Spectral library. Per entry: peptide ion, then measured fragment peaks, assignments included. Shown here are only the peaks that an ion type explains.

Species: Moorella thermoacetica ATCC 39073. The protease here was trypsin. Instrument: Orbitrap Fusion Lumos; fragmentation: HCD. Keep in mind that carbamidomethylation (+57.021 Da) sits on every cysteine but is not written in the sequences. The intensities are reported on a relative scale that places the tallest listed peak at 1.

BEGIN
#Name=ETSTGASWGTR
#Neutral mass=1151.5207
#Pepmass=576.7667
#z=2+
#Mass,int,label
159.077,0.044,internal-TG
161.092,0.065,internal-TS-CO
171.077,0.092,internal-TS-H2O
175.119,0.241,y(1)
189.088,0.045,internal-TS
203.103,0.126,a(2)
213.087,0.157,b(2)-H2O
231.098,0.077,b(2)
300.119,0.070,b(3)-H2O
316.163,0.047,y(3)-NH3
333.188,0.232,y(3)
519.268,0.255,y(4)
606.300,0.617,y(5)
677.338,0.339,y(6)
734.359,1.000,y(7)
835.406,0.351,y(8)
922.438,0.621,y(9)
END
Confidence: 99%

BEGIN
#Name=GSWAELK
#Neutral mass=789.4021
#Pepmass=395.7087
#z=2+
#Mass,int,label
129.103,0.271,y(1)-H2O
130.087,0.164,y(1)-NH3
145.061,0.146,b(2)
147.113,0.364,y(1)
159.092,0.934,W immonium
173.093,0.048,internal-AE-CO
201.087,0.169,internal-AE
230.130,0.069,internal-WA-CO
242.187,0.084,y(2)-H2O
246.124,0.151,internal-SW-CO
258.124,0.182,internal-WA
260.197,0.688,y(2)
274.119,0.070,internal-SW
313.130,0.086,b(3)-H2O
314.173,0.044,internal-AEL
315.169,0.481,y(5)-NH3^2
323.683,0.034,y(5)^2
371.230,0.271,y(3)-H2O
387.167,0.312,internal-WAE
389.240,0.156,y(3)
460.277,1.000,y(4)
500.251,0.038,internal-WAEL
646.357,0.451,y(5)
END
Confidence: 99%

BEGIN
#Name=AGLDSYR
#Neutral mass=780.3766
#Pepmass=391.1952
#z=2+
#Mass,int,label
136.076,1.000,Y immonium
158.092,0.228,y(1)-NH3
175.119,0.811,y(1)
338.183,0.081,y(2)
425.214,0.294,y(3)
540.241,0.382,y(4)
653.328,0.082,y(5)
710.348,0.210,y(6)
END
Confidence: 99%